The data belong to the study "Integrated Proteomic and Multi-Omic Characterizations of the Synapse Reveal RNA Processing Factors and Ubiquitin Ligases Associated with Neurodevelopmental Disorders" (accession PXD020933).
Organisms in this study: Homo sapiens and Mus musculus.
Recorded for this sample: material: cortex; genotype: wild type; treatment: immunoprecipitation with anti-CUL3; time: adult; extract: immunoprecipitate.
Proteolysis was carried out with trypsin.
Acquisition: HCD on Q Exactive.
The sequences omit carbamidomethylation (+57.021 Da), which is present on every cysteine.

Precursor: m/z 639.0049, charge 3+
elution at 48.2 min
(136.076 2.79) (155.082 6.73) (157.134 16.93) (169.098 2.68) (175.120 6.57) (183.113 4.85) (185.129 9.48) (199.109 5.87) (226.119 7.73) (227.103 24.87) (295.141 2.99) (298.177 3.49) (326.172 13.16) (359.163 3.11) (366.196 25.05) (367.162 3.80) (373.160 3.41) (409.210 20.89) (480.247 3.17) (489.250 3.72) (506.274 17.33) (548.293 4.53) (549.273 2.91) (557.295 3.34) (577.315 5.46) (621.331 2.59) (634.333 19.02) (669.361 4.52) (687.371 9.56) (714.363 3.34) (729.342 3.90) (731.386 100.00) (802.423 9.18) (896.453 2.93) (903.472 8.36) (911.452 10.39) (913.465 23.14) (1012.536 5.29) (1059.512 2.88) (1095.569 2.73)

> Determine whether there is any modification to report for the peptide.
Modifications to report: none.

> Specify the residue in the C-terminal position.
It is arginine (R).

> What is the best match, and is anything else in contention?
ALSEKSAPEVTAPGAPAYR, 0.99

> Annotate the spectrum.
- 136.076: Y immonium
- 155.082: int(PG)
- 157.134: a2+
- 169.098: int(AP)
- 175.120: y1+
- 185.129: b2+
- 199.109: int(PE-CO)
- 226.119: int(APG)
- 227.103: int(PE)
- 326.172: int(PEV)
- 366.196: y7++
- 489.250: y4-NH3+
- 506.274: y4+
- 548.293: b11-H2O++
- 557.295: b11++
- 577.315: y5+
- 634.333: y6+
- 669.361: b7-H2O+
- 687.371: b7+
- 714.363: y7-NH3+
- 731.386: y7+
- 802.423: y8+
- 903.472: y9+
- 913.465: b9+
- 1012.536: b10+
- 1095.569: b11-H2O+

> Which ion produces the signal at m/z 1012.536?
m/z: 1012.536 | Ion: b10+ | Description: the first 10 residues (ALSEKSAPEV), charge 1+

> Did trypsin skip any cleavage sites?
Number missed: 1, directly after K5.

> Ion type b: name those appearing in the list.
b2, b7, b9, b10 and b11.

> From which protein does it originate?
Unconventional myosin-Va (MYO5A, Q9Y4I1, Homo sapiens), residues 1228 to 1246 (other genes whose proteins hold it: 1).